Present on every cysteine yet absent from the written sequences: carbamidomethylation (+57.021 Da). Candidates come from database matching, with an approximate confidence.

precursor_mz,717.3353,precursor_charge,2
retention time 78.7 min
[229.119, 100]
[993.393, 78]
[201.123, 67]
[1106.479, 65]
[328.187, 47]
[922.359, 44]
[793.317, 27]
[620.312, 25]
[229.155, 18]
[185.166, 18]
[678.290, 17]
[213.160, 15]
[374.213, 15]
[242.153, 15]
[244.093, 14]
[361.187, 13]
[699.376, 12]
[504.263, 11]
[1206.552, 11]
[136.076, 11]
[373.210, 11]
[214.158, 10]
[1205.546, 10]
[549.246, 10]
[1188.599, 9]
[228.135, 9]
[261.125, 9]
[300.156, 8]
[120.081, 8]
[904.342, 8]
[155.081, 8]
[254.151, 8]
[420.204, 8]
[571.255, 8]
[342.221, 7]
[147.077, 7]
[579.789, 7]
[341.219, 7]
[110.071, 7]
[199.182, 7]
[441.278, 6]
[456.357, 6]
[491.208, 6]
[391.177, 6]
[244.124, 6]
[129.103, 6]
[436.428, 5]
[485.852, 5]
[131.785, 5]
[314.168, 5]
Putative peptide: DLVLAEDEEMNR, high, 99%
Elemental formula: C58H96N16O24S
Calculated mass: 1432.6504 Da
Backbone bonds with an ion: 8 of 11
Termini: one end was not made by the enzyme
Order not shown by the fragments: D1-L2, M10-R12
Matched peaks: 420.204 -> y3, 549.246 -> y4, 678.290 -> y5, 793.317 -> y6, 922.359 -> y7, 993.393 -> y8, 1106.479 -> y9, 1205.546 -> y10, 229.119 -> b2, 328.187 -> b3, 441.278 -> b4, 904.342 -> y7-18, 201.123 -> a2, 185.166 -> LV-28 internal, 213.160 -> LV internal, 1206.552 -> y10 13C

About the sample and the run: Organism(s): Danio rerio. Sample details: material: gut; genotype: wild type. Digestion protease: trypsin. Fragmentation: HCD; instrument: Orbitrap Exploris 480.